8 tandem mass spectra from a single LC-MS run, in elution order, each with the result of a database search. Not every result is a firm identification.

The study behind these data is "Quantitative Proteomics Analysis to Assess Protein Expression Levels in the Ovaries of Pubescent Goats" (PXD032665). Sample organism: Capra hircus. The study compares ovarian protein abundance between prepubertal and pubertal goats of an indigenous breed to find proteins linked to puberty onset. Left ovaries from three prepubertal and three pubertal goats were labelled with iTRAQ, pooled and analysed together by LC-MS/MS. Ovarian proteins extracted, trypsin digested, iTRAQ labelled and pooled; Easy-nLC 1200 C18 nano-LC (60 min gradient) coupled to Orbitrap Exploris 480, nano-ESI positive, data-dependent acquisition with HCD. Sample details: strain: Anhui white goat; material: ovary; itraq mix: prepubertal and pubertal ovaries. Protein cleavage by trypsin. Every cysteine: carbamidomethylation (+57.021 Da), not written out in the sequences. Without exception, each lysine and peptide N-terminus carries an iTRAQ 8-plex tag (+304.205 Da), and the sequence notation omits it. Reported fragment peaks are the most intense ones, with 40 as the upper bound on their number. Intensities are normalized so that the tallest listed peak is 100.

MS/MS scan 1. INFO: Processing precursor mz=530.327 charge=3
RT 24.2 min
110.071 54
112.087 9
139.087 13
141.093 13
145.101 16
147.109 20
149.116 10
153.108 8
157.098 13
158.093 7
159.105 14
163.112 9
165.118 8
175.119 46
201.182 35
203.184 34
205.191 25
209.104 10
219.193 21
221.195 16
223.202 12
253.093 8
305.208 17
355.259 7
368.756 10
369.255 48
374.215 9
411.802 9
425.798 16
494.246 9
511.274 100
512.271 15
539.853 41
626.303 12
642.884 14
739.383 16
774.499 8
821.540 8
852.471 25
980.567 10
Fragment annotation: 175.119 y1 +R, 374.215 y3 +AQ, 511.274 y4 +H, 626.303 y5 +D, 739.383 y6 +L, 852.471 y7 +I, 369.255 b1²⁺ +K, 425.798 b2²⁺ +I, 539.853 b4²⁺ +LD, 158.093 y1-NH3, 494.246 y4-NH3, 209.104 int(HA), 253.093 int(DH), 110.071 immonium H, 112.087 immonium R-NH3
Top candidate: KILDHAQR
Match probability: 0.99
Chemical formula: C56[13C]14H121N21[15N]2O18

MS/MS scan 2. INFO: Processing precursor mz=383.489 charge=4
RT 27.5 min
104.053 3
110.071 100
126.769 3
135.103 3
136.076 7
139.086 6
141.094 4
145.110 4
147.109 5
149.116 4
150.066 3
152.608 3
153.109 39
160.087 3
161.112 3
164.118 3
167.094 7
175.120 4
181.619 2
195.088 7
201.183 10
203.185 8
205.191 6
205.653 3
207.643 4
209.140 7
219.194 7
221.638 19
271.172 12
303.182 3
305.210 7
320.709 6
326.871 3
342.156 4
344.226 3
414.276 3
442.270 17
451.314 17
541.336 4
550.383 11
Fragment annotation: 451.314 y1 +K, 550.383 y2 +V, 344.226 y3²⁺ +H, 442.270 b1 +H, 221.638 b1²⁺, 541.336 b2 +V, 271.172 b2²⁺, 320.709 b3²⁺ +V, 414.276 a1, 195.088 int(GH), 342.156 int(FGH), 110.071 immonium H, 305.210 intact tag
Top candidate: HVVFGHVK
Match probability: 0.98
Chemical formula: C58[13C]14H115N19[15N]2O15

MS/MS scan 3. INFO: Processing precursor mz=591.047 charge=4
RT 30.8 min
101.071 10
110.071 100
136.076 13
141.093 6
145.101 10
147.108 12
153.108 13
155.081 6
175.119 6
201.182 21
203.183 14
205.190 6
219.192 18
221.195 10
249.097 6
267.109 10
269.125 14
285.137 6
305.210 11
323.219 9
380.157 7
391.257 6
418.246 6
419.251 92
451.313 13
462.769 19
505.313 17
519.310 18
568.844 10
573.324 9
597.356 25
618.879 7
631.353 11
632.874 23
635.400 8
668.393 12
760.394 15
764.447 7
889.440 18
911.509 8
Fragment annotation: 451.313 y1 +K, 419.251 b1 +N, 573.324 b3 +PG, 635.400 y3-CH4SO, 764.447 y4-CH4SO, 911.509 y5-CH4SO, 391.257 a1, 269.125 int(PGN), 101.071 immonium Q, 110.071 immonium H, 136.076 immonium Y
Top candidate: NPGNQAAYEHFETM[Oxidation]K
Match probability: 0.60

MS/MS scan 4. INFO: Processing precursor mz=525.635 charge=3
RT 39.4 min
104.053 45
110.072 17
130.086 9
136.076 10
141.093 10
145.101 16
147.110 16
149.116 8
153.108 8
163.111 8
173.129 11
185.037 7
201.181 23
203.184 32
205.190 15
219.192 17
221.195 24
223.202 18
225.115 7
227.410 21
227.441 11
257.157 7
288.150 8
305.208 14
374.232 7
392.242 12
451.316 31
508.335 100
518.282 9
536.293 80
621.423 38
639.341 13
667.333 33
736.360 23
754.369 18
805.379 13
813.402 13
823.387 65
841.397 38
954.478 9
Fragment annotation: 451.316 y1 +K, 508.335 y2 +G, 621.423 y3 +L, 392.242 b1 +S, 536.293 b3 +SG, 667.333 b4 +M, 754.369 b5 +S, 841.397 b6 +S, 954.478 b7 +L, 518.282 b3-H2O, 736.360 b5-H2O, 823.387 b6-H2O, 639.341 a4, 813.402 a6, 104.053 immonium M, 305.208 intact tag
Top candidate: SSGMSSLLGK
Match probability: 0.99
Chemical formula: C53[13C]14H119N17[15N]2O21S

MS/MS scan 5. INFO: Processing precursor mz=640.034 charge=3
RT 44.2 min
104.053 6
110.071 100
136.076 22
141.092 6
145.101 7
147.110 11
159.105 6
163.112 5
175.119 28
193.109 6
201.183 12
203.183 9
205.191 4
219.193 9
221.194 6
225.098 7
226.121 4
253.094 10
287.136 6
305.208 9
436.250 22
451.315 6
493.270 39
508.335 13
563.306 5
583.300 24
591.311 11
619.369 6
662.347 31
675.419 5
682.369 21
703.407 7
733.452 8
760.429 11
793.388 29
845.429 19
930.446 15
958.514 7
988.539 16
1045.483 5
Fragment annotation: 451.315 y1 +K, 508.335 y2 +G, 733.452 y4 +PQ, 583.300 b2 +YD, 682.369 b3 +V, 845.429 b4 +Y, 958.514 b5 +L, 619.369 y3-NH3, 136.076 immonium Y
Top candidate: YDVYLINPQGK
Match probability: 0.99
Chemical formula: C75[13C]14H140N20[15N]2O24
Likely interfering peptide: MGPLGLDHMASSIER (3+), giving 175.119 y1, 493.270 b2, 591.311 y5, 662.347 y6, 703.407 b4, 760.429 b5, 793.388 y7, 930.446 y8, 988.539 b7

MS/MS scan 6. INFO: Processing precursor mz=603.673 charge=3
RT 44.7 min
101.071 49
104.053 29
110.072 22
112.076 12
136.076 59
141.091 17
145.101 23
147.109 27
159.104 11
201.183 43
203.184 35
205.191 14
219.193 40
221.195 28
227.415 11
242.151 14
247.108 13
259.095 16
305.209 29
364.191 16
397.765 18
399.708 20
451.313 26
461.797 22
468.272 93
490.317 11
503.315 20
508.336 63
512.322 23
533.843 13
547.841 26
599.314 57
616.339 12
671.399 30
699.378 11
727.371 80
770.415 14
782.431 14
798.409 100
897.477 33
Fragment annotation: 451.313 y1 +K, 508.336 y2 +G, 671.399 y3 +Y, 468.272 b1 +Y, 599.314 b2 +M, 727.371 b3 +Q, 798.409 b4 +A, 897.477 b5 +V, 782.431 y4-NH3, 699.378 a3, 770.415 a4, 242.151 int(IQ), 101.071 immonium Q, 104.053 immonium M, 136.076 immonium Y, 305.209 intact tag
Top candidate: YMQAVIQYGK
Match probability: 0.99
Chemical formula: C69[13C]14H133N19[15N]2O21S

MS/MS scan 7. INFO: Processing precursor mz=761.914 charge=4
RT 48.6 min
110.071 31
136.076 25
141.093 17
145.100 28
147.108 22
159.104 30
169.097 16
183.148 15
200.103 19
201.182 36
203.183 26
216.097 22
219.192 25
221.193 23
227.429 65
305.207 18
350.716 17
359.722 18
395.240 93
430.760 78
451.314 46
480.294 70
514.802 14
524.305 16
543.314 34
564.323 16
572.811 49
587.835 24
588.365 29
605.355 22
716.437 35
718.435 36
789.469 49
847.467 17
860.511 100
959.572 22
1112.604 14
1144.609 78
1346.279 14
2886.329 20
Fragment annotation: 451.314 y1 +K, 588.365 y2 +H, 716.437 y4 +GA, 847.467 y5 +M, 1144.609 y8 +PAE, 572.811 y8²⁺, 605.355 b4, 718.435 b5 +L, 789.469 b6 +A, 860.511 b7 +A, 959.572 b8 +V, 200.103 int(GAA), 216.097 int(SGA), 110.071 immonium H
Top candidate: AAASLAAVSGAAAAGLGSAQPAEMGAHK
Match probability: 0.90
Chemical formula: C116[13C]14H218N38[15N]2O41S

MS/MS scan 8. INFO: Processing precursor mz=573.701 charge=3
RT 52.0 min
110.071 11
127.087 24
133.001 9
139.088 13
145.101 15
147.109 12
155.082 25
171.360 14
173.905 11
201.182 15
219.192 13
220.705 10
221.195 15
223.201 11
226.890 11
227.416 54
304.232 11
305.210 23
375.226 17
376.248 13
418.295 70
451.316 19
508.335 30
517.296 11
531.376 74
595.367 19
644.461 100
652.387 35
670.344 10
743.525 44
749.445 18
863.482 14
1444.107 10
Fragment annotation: 451.316 y1 +K, 508.335 y2 +G, 595.367 y3 +S, 652.387 y4 +G, 749.445 y5 +P, 375.226 y5²⁺, 863.482 y7 +GG, 418.295 b1 +I, 531.376 b2 +I, 644.461 b3 +L, 743.525 b4 +V, 127.087 int(GP-CO), 155.082 int(GP), 305.210 intact tag
Top candidate: IILVIGGPGSGK
Match probability: 0.99
Chemical formula: C65[13C]14H139N19[15N]2O20